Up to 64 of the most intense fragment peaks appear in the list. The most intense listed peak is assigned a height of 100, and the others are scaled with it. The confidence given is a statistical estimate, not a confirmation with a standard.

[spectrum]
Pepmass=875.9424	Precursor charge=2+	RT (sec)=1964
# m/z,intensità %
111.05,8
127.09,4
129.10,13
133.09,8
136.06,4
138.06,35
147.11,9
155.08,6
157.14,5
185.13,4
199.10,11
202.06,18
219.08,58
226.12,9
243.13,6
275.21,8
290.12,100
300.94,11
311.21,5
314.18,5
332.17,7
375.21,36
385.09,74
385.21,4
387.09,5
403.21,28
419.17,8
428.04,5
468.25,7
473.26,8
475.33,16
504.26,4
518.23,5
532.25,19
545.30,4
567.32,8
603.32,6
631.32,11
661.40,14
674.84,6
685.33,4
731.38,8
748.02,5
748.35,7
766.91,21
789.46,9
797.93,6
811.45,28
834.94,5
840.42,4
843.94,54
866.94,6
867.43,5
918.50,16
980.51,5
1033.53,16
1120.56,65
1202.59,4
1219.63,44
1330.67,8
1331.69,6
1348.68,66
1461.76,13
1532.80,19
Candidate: AM[+15.9949]AIEVSDEQGESLKK
P(correct): 0.99
Calculated mass: 1749.8455 Da
Precursor mass error: +14.1 ppm
Cleavages seen: 13 of 15
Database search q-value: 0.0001
Protein: Protein GrpE (grpE, A0A5F0MBG9)
Organism: Carnobacterium divergens
Neutral mass: 1749.870 Da
Residues the ladder does not order: G11-E12, S13-L14
Peaks accounted for: 129.10 = y1-H2O, 147.11 = y1, 155.08 = b2-CH4SO, 157.14 = internal-AI-CO, 185.13 = internal-AI, 219.08 = b2, 226.12 = b3-CH4SO, 275.21 = y2, 290.12 = b3, 314.18 = internal-AIE, 332.17 = internal-M[+15.9949]AI, 375.21 = a4, 403.21 = b4, 468.25 = b5-CH4SO, 475.33 = y4, 504.26 = a5, 532.25 = b5, 567.32 = b6-CH4SO, 603.32 = a6, 631.32 = b6, 661.40 = y6, 674.84 = y12^2+, 731.38 = y13^2+, 766.91 = y14^2+, 789.46 = y7, 840.42 = y15^2+, 843.94 = p-CH4SO^2+, 866.94 = p-H2O^2+, 867.43 = p-NH3^2+, 918.50 = y8, 1033.53 = y9, 1120.56 = y10, 1219.63 = y11, 1330.67 = y12-H2O, 1348.68 = y12, 1461.76 = y13, 1532.80 = y14

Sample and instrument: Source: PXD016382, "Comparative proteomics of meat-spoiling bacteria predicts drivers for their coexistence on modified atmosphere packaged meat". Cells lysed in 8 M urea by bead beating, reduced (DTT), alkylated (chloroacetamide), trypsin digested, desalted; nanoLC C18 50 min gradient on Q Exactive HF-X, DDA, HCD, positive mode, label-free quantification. Sample conditions: material: bacterial cells; medium: meat simulation medium; time: exponential growth phase. Protein digestion was performed with trypsin. Acquisition details: instrument Q Exactive HF-X, fragmentation HCD.